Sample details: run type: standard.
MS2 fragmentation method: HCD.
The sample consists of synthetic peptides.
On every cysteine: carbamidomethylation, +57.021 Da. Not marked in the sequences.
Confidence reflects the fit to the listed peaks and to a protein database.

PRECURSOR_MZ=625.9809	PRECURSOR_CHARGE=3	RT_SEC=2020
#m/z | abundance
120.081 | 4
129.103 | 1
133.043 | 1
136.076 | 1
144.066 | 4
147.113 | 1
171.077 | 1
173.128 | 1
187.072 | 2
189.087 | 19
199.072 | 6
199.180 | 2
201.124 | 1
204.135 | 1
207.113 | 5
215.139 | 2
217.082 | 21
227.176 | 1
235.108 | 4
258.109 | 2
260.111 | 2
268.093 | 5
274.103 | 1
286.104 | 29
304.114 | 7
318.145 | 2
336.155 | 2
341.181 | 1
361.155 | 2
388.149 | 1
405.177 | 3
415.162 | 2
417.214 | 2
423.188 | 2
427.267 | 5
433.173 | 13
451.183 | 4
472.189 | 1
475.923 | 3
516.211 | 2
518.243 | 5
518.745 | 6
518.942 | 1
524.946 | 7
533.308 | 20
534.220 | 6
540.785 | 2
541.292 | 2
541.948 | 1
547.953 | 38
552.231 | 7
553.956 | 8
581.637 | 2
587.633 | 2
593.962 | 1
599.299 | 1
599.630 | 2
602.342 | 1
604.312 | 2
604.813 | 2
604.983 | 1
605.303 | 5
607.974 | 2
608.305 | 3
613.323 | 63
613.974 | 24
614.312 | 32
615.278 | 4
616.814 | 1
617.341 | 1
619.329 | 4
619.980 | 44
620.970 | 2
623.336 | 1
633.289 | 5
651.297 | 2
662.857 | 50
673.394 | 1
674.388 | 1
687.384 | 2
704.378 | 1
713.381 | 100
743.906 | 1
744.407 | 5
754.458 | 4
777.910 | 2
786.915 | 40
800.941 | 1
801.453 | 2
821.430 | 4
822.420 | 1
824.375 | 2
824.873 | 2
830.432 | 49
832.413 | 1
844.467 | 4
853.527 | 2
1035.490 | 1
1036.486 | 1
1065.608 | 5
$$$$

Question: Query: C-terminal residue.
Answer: Lysine (K)

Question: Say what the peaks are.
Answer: y1 +K (147.113); y2 +G (204.135); y7 (754.458); y8 +V (853.527); y8++ (427.267); y10 +PD (1065.608); y10++ (533.308); y11++ +C (613.323); y12++ +V (662.857); y13++ +T (713.381); y14++ +F (786.915); y14+++ (524.946); y15++ +S (830.432); y15+++ (553.956); b2 +DT (217.082); b3 +S (304.114); b4 +F (451.183); b5 +T (552.231); b6 +V (651.297); y1-H2O (129.103); y11-H2O++ (604.312); y11-NH3++ (604.813); y13-H2O++ (704.378); y14-H2O++ (777.910); y15-H2O++ (821.430); b2-H2O (199.072); b3-H2O (286.104); b4-H2O (433.173); b5-H2O (534.220); b6-H2O (633.289); a2 (189.087); a4 (423.188); parent-H2O+++ (619.980); internal-TV-CO (173.128); internal-TV (201.124); internal-SF-CO (207.113); internal-SF (235.108); internal-TSF-H2O (318.145); internal-TSF (336.155); internal-TVC (361.155); internal-VCPD (472.189); imm. F (120.081); imm. C(cam) (133.043)

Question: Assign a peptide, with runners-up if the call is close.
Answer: DTSFTVCPDVPRTPVGK (high)